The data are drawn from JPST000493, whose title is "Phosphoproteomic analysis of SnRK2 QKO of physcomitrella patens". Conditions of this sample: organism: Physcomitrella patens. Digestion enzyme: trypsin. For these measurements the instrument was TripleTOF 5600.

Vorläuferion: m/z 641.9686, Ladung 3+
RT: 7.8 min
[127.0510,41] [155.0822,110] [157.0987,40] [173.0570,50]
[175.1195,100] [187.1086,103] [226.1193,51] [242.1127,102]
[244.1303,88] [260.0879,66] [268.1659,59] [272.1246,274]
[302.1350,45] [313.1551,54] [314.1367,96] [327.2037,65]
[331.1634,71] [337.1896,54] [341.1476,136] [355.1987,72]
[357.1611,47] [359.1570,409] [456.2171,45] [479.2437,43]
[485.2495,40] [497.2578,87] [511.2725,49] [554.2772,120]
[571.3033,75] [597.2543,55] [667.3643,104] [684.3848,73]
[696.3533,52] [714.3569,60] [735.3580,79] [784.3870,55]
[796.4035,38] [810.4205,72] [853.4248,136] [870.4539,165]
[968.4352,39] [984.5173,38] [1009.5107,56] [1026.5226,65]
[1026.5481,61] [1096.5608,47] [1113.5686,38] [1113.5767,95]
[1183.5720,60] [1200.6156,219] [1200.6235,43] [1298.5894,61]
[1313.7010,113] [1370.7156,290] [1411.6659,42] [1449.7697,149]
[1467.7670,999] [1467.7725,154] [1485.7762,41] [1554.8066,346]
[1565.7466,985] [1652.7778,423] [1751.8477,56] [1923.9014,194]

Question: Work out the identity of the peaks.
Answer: 175.1195 -> y1; 968.4352 -> y8; 1298.5894 -> y12; 1411.6659 -> y13; 1565.7466 -> y15; 1652.7778 -> y16; 1751.8477 -> y17; 173.0570 -> b2; 272.1246 -> b3; 359.1570 -> b4; 571.3033 -> y5-H3PO4; 684.3848 -> y6-H3PO4; 870.4539 -> y8-H3PO4; 1026.5481 -> y10-H3PO4; 1113.5767 -> y11-H3PO4; 1200.6156 -> y12-H3PO4; 1313.7010 -> y13-H3PO4; 1370.7156 -> y14-H3PO4; 1467.7670 -> y15-H3PO4; 1554.8066 -> y16-H3PO4; 341.1476 -> b4-H2O; 244.1303 -> a3; 331.1634 -> a4; 1923.9014 -> p; 155.0822 -> int. PG; 157.0987 -> int. GV; 187.1086 -> int. VS; 242.1127 -> int. SPG; 268.1659 -> int. PGL; 302.1350 -> int. DVS; 355.1987 -> int. SPGL

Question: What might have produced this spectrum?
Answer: GDVSPGLSSGVGELGS(ph)NRR, almost certain

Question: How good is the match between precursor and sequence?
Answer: Against the calculated m/z of 641.9689, the error is -0.4 ppm.

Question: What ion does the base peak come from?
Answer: m/z 1467.7670 is due to y15-H3PO4, that is, the last 15 residues (PGLSSGVGELGSNRR), charge 1+ after loss of phosphoric acid.

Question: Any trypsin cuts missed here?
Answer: The peptide has 1, after R18.

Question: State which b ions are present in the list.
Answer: b2, b3 and b4.